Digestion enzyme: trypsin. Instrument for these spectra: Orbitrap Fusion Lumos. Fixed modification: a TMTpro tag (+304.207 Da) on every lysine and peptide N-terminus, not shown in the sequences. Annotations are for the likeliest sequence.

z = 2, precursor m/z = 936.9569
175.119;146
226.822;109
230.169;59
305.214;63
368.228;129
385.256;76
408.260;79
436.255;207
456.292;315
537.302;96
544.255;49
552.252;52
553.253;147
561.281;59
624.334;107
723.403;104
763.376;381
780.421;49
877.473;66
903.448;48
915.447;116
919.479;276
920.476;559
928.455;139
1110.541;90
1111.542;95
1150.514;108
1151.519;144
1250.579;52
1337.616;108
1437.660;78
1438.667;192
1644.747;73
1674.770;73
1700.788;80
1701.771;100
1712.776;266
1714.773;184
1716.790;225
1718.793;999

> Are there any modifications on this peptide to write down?
No modification to report.

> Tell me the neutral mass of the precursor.
(m/z − 1.00728) × 2 = 1871.899 Da.

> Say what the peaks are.
175.12 = y1; 305.21 = cleaved tag; 408.26 = a1; 436.26 = b1; 537.30 = b2; 544.26 = y5-17; 561.28 = y5; 624.33 = b3; 723.40 = b4; 763.38 = y7; 780.42 = b5; 1110.54 = b8; 1111.54 = b8 iso1; 1150.51 = y11; 1151.52 = y11 iso1; 1437.66 = y14

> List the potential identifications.
MTSVGSQDTTGPMTR
Confidence in the match: 99%
Alternatives: -

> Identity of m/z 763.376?
m/z 763.376 represents y7, namely the last 7 residues (TTGPMTR), charge 1+.

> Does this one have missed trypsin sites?
Zero.

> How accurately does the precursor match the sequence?
theoretical_mz=936.9594; error=-2.6 ppm.